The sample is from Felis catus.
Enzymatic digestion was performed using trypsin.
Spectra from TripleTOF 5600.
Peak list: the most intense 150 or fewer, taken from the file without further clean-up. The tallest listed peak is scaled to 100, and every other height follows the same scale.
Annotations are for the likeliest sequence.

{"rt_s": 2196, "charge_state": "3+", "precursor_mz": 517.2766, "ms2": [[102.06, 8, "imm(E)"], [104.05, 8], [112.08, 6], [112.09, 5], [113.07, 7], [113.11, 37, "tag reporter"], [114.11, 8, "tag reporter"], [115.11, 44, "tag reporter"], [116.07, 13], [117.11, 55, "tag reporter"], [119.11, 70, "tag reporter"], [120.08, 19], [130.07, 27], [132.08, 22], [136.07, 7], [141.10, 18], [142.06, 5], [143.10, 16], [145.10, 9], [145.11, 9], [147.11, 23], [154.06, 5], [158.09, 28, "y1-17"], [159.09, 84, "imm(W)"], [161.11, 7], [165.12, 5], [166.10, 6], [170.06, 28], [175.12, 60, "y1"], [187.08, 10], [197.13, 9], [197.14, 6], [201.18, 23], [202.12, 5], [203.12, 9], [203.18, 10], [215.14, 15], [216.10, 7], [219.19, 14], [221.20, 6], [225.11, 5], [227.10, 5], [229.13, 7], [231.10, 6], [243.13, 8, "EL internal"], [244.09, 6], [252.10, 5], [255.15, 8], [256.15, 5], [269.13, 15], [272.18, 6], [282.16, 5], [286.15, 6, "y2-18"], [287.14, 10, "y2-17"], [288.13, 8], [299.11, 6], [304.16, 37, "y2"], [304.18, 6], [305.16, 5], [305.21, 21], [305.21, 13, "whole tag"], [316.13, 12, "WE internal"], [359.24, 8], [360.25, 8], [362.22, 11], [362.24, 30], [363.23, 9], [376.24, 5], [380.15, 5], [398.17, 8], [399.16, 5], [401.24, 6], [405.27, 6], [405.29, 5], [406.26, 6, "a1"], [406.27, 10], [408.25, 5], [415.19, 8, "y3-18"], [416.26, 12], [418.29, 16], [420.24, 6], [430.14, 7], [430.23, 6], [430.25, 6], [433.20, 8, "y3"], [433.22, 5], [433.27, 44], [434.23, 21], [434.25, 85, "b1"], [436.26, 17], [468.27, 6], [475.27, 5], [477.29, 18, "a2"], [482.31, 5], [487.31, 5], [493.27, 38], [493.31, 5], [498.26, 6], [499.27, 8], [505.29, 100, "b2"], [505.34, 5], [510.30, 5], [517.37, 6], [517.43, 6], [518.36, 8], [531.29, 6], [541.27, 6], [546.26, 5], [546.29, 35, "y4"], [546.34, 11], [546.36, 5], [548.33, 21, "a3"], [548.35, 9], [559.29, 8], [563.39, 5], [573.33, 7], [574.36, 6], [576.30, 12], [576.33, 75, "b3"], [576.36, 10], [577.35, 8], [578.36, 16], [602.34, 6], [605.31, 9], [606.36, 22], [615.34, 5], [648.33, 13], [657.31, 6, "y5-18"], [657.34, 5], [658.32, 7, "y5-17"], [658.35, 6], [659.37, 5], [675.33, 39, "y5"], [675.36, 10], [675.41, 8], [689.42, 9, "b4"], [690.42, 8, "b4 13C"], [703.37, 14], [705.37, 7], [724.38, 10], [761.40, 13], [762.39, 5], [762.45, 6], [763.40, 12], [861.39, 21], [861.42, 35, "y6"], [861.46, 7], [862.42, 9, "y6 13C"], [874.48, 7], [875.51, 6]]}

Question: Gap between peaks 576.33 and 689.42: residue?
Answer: The two peaks differ by 113.09; this matches leucine or isoleucine (L/I), residue mass 113.08.

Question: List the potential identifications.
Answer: (+304.21)-EAAIWELEER (99%)

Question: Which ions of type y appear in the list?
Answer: y1, y2, y3, y4, y5 and y6.

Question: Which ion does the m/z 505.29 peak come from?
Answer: The m/z 505.29 peak is b2, meaning the first 2 residues (EA), charge 1+.

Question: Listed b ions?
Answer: b1, b2, b3 and b4.

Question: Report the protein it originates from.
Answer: non-specific serine/threonine protein kinase (SLK, A0ABI7VZE5), residues 1011 to 1020.